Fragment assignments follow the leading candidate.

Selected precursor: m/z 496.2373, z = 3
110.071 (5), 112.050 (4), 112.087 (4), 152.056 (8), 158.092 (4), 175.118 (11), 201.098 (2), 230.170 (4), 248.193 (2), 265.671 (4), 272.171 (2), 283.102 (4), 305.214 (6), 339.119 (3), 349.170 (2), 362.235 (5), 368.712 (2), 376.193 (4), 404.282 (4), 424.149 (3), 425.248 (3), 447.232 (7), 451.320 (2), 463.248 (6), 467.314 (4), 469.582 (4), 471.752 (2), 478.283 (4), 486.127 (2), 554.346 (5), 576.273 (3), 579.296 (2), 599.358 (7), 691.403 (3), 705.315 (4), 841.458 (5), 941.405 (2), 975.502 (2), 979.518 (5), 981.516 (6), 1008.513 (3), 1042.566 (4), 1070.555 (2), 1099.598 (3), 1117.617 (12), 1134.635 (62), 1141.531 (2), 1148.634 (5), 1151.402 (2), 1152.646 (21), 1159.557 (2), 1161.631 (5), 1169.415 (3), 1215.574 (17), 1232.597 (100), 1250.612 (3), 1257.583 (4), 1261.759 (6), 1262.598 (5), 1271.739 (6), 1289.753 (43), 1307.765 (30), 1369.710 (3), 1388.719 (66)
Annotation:
112.09 → imm. R-NH3
158.09 → y1-NH3
175.12 → y1
305.21 → whole tag
362.24 → b1
376.19 → y4
447.23 → y5
471.75 → b6-H3PO4++
576.27 → y6
579.30 → b9-H3PO4++
705.32 → y7
1070.56 → b8-H3PO4
Candidate: [TMTpro]-GPS[Phospho]REEAGSGR (confidence 0.90)
Mods: a TMTpro tag on the N-terminus and phosphorylation on S3 | Elemental formula: C50[13C]7H97N18[15N]2O24P | Explained intensity: 10% | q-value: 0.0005 | Source protein: OTU domain-containing protein 3 (Otud3, B1AZ99) | Taxon: Mus musculus | Residues the ladder does not order: P2-R4, G8-G10

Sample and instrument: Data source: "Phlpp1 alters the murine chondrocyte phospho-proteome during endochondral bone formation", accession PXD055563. organism=Mus musculus. The sample: material: chondrocytes; extract: phosphopeptide enriched (Fe-NTA); fraction: 02. Protease for the digest: trypsin. Analysis was carried out on Orbitrap Fusion Lumos.